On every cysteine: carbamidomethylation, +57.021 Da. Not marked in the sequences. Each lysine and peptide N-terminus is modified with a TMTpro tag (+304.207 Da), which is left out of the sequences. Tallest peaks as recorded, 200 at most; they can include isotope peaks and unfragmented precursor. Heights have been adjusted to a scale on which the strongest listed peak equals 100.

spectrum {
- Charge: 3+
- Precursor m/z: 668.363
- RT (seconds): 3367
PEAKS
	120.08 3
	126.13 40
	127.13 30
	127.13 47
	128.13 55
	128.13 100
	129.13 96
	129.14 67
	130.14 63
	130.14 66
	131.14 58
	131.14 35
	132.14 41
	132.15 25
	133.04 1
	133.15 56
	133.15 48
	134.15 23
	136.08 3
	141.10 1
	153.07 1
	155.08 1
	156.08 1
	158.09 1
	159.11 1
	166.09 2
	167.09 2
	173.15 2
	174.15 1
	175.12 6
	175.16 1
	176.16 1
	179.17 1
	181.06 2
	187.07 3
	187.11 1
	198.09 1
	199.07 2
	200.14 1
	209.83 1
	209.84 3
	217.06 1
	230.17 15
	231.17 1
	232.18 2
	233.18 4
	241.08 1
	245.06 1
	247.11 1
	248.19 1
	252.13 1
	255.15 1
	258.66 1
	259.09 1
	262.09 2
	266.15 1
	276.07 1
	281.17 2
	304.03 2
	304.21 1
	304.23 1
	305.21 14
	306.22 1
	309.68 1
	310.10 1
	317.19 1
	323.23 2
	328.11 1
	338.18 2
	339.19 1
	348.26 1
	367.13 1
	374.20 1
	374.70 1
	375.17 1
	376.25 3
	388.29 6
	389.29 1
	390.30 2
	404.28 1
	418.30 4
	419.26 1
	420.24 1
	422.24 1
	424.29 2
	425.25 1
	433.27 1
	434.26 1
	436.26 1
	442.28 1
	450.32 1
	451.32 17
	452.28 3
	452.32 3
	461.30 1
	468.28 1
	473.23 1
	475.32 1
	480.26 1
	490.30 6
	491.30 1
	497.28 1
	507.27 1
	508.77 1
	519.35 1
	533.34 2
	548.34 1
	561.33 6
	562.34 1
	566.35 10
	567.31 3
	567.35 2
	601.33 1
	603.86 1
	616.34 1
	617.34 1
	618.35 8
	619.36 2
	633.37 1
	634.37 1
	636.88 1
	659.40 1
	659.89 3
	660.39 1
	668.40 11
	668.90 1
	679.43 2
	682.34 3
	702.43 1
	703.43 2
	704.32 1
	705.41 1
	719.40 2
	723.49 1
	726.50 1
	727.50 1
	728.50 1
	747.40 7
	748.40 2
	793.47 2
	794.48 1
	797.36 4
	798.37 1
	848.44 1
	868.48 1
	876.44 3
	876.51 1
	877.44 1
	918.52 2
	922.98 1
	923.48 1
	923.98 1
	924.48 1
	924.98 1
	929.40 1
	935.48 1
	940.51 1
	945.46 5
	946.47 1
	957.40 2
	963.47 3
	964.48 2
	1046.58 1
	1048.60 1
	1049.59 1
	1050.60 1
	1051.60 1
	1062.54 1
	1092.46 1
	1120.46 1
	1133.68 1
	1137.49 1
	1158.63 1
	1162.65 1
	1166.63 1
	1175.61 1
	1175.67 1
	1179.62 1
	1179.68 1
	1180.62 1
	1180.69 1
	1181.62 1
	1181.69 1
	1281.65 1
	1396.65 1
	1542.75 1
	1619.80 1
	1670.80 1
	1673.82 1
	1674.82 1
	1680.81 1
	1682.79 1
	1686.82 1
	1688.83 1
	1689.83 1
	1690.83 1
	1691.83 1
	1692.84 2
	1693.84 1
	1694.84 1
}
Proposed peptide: FDDDCYKK
Conf.: almost certain
Also possible: none found
Modified residues: only the fixed ones
Molecular formula: C71[13C]21H142N14[15N]6O26S
Matched intensity: 78%
Bond coverage: 7 of 7
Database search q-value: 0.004
Observed mass: 2002.067 Da
Annotation:
120.08 Imm-F
126.13 tag reporter
127.13 tag reporter
127.13 tag reporter
128.13 tag reporter
128.13 tag reporter
129.13 tag reporter
129.14 tag reporter
130.14 tag reporter
130.14 tag reporter
131.14 tag reporter
131.14 tag reporter
132.14 tag reporter
132.15 tag reporter
133.04 Imm-C(cam)
133.15 tag reporter
133.15 tag reporter
134.15 tag reporter
136.08 Imm-Y
305.21 cleaved tag
306.22 cleaved tag isotope
424.29 a1
451.32 y1
452.28 b1
452.32 y1 isotope
567.31 b2
603.86 y4^2
682.34 b3
797.36 b4
798.37 b4 isotope
929.40 a5
957.40 b5
1092.46 a6
1120.46 b6

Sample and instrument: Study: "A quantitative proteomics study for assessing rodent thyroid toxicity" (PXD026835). This sample is of Rattus norvegicus origin. Conditions of this sample: strain: Wistar (RjHan:WI), male; material: liver; fraction: 1. Digested with trypsin. Note that the data were acquired on Q Exactive HF with HCD fragmentation.